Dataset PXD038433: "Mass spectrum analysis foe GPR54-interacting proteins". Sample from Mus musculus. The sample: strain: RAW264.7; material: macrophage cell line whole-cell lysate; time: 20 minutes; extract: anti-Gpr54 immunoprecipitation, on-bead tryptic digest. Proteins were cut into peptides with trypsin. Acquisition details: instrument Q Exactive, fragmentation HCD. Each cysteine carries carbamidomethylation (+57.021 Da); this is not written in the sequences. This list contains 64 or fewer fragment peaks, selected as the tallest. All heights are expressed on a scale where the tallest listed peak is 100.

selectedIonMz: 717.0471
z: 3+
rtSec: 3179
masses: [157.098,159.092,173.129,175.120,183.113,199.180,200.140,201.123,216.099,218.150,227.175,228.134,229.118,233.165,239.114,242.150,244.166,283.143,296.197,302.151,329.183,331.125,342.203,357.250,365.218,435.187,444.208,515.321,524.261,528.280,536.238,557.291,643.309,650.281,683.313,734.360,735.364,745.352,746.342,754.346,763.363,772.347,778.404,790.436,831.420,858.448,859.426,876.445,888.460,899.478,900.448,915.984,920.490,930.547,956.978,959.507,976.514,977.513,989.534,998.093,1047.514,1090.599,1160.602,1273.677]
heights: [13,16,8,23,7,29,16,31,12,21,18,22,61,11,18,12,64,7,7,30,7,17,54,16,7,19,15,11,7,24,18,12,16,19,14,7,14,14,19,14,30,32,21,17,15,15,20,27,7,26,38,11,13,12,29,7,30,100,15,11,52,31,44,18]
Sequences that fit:
1) [Formyl]-YKDTNLLILFKEDYFAK [strong, 90%]
Formula: C103H153N21O29
Calculated monoisotopic mass: 2148.1143 Da
Precursor error: +2.4 ppm
Share of listed intensity explained: 43%
Bond coverage: 13 of 16
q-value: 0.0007
Source protein: Lupus La protein homolog (Ssb, P32067)
Location: 175-191
Organism: Mus musculus
Measured neutral mass: 2148.119 Da
Order taken from the database: Y1-D3, A16-K17
Fragment matches: 218.150 = y2; 365.218 = y3; 183.113 = y3(2+); 528.280 = y4; 643.309 = y5; 772.347 = y6; 900.448 = y7; 1047.514 = y8; 524.261 = y8(2+); 1160.602 = y9; 1273.677 = y10; 435.187 = b3; 536.238 = b4; 650.281 = b5; 763.363 = b6; 876.445 = b7; 989.534 = b8; 200.140 = y2-H2O; 201.123 = y2-NH3; 754.346 = y6-H2O; 302.151 = b2-H2O; 745.352 = b6-H2O; 746.342 = b6-NH3; 859.426 = b7-NH3; 735.364 = a6; 329.183 = int TNL; 331.125 = int DTN; 444.208 = int DTNL